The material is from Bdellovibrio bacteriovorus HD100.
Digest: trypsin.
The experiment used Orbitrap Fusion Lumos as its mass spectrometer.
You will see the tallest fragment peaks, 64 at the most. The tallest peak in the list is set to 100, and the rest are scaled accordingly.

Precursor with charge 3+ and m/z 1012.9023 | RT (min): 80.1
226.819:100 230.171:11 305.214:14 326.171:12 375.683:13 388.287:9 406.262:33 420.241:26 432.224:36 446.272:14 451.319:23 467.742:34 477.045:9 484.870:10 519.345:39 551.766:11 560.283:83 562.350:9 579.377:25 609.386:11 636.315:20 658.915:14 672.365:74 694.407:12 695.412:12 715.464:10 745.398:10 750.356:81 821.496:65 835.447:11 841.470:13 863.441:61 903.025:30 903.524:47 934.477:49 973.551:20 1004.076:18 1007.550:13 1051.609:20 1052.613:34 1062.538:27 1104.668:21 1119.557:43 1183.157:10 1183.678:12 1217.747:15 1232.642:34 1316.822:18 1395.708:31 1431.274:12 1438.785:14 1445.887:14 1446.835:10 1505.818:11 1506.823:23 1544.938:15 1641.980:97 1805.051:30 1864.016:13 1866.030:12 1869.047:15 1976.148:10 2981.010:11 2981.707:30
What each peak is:
446.27 y4
672.37 y6 +PE
1104.67 y7 +K(tmtpro)
1217.75 y8 +L
609.39 y8²⁺
1316.82 y9 +V
658.92 y9²⁺
1544.94 y11 +VE
1641.98 y12 +P
821.50 y12²⁺
1805.05 y13 +Y
903.03 y13²⁺
420.24 b1 +(tmtpro)-D
636.32 b3 +SE
750.36 b4 +N
863.44 b5 +I
934.48 b6 +A
1062.54 b7 +Q
1119.56 b8 +G
1232.64 b9 +I
1395.71 b10 +Y
1183.16 b16²⁺
835.45 a5
326.17 internal-PVE
305.21 tag ion
903.52 y13²⁺ 13C
Putative IDs:
  (tmtpro)-DSENIAQGIYPVEVLK(tmtpro)PETVAR [confident, 99%]
Error: +2.0 ppm | Explained intensity: 52% | Source protein: Ubiquinone/menaquinone biosynthesis protein (Bd2350, Q6MKN8) | Residues: 72-93 | Neutral mass: 3035.685 Da | Order not shown by the fragments: S2-E3, V12-E13, P17-E18, T19-R22
Apparently also in the isolation window: (tmtpro)-TLPVEEPLFDQK(tmtpro) [z=2] - y1 451.32, b2 519.35, y2 579.38, y3 694.41, b4 715.46, y4 841.47, b6 973.55, y6 1051.61, y10 1505.82